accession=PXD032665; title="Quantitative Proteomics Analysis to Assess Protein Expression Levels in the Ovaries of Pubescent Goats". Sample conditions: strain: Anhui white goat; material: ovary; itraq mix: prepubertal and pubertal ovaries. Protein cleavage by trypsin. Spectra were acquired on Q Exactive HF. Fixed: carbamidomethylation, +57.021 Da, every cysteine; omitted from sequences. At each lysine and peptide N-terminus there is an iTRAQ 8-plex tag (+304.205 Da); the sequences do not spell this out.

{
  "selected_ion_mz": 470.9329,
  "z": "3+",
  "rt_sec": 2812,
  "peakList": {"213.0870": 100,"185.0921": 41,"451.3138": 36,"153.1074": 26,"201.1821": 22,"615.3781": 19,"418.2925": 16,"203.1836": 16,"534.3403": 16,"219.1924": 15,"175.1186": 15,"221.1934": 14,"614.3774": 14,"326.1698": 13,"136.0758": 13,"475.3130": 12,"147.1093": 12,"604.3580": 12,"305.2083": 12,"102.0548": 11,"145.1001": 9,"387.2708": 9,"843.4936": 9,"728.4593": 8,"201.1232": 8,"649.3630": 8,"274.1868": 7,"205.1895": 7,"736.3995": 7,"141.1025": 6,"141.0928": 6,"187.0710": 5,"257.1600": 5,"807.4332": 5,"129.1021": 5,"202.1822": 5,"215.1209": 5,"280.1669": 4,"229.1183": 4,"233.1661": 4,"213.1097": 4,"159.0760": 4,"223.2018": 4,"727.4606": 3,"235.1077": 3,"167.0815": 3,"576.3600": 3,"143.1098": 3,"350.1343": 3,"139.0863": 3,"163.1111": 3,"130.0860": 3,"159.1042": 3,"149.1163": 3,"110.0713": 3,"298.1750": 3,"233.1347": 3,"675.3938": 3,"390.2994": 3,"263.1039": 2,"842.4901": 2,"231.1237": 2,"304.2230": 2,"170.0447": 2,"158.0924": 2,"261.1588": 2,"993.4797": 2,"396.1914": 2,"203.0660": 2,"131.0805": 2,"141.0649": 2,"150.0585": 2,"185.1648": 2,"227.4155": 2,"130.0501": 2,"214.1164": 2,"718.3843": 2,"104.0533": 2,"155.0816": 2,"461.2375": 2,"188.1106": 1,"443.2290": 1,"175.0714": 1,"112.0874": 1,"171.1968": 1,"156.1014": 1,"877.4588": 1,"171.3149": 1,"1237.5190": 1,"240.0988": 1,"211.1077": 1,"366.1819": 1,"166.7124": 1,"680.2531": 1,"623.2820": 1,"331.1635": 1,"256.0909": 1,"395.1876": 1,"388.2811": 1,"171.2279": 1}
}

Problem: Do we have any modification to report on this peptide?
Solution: Negative.

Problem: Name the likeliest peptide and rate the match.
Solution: LGEASDFIVR - 99%

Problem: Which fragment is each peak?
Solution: 175.1186 = y1, 274.1868 = y2, 387.2708 = y3, 534.3403 = y4, 649.3630 = y5, 736.3995 = y6, 807.4332 = y7, 418.2925 = b1, 475.3130 = b2, 604.3580 = b3, 675.3938 = b4, 877.4588 = b6, 158.0924 = y1-NH3, 257.1600 = y2-NH3, 718.3843 = y6-H2O, 390.2994 = a1, 576.3600 = a3, 102.0548 = immonium E, 112.0874 = immonium R-NH3

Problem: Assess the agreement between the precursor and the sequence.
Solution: A theoretical m/z of 470.9347 puts the error at -3.7 ppm.

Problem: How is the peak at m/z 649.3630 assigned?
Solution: It is y5 at m/z 649.3630: the last 5 residues (DFIVR), charge 1+.

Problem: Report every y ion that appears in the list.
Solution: y1, y2, y3, y4, y5, y6 and y7.

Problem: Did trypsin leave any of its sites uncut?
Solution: The peptide contains none.